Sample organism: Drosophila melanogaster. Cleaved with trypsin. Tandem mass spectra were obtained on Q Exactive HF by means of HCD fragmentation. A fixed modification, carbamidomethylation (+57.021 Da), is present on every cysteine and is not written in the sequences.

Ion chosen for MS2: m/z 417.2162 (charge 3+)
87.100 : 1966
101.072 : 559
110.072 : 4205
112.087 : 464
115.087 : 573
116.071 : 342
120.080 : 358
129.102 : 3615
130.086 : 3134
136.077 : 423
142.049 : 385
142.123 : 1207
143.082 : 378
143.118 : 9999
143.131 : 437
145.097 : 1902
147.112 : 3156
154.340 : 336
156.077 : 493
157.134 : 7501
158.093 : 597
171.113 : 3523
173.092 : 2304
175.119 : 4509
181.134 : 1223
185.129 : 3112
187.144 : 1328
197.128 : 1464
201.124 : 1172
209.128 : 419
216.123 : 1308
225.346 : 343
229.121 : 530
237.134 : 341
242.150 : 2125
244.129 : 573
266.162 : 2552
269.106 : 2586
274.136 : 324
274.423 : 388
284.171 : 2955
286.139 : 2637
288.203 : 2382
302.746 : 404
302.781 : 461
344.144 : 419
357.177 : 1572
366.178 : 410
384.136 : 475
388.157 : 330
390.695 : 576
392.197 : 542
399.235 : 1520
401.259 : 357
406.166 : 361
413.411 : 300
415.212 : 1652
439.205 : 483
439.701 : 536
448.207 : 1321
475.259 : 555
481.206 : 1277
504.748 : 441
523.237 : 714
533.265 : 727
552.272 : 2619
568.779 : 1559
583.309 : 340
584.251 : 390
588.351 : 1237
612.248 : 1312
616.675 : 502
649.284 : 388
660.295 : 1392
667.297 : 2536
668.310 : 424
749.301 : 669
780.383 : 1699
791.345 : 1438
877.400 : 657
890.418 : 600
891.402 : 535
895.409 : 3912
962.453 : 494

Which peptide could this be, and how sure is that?
LAGLDLDHMHK
Chance of being right: 99%
Also possible: none in contention

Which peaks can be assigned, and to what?
mz,ion
157.13,a2
110.07,H immonium
895.41,y7
129.10,y1-H2O
147.11,y1
130.09,y1-NH3
185.13,b2
284.17,y2
286.14,int(GLD)
552.27,y4
266.16,y2-H2O
667.30,y5
242.15,b3
780.38,y6
415.21,y3
357.18,int(AGLD)
568.78,y10++
448.21,y7++
481.21,int(DLDH)
533.27,y9++
877.40,y7-H2O
390.70,y6++
439.21,y7-H2O++
384.14,int(DHM)
504.75,y8++
344.14,int(DLD)
366.18,int(LDH)
649.28,y5-H2O
406.17,int(HMH)